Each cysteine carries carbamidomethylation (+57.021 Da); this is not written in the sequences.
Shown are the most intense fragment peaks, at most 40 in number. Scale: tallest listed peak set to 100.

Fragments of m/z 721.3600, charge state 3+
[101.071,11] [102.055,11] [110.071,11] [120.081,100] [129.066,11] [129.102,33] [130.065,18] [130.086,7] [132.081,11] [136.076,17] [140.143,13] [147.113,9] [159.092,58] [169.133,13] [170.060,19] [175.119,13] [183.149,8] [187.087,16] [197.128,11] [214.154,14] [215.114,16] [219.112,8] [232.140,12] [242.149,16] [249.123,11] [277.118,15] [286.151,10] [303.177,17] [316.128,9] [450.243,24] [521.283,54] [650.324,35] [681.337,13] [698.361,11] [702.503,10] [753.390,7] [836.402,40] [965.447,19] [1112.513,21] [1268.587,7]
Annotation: a1 at 101.071; imm(E) at 102.055; imm(F) at 120.081; imm(W) at 159.092; internal PV-28 at 169.133; internal PV at 197.128; a2 at 214.154; y2-17 at 215.114; internal AF at 219.112; y2 at 232.140; b2 at 242.149; internal FE-28 at 249.123; internal FE at 277.118; y3-17 at 286.151; y3 at 303.177; internal EW at 316.128; y4 at 450.243; y5 at 521.283; y6 at 650.324; b6-17 at 681.337; b6 at 698.361; y7 at 836.402; y8 at 965.447; y9 at 1112.513
Putative peptide: QIVWNGPVGVFEWEAFARG (prob. 0.90)
Calculated monoisotopic mass: 2161.0745 Da | Share of listed intensity explained: 72% | Bonds covered: 10 of 18 | Neutral mass: 2161.058 Da

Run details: The sample was sourced from Homo sapiens. Sample details: material: peripheral blood mononuclear cells; treatment: inflammatory stimulation; extract: cytoplasmic protein fraction; method: Q Exactive, shotgun LC-MS/MS. Ions fragmented via HCD.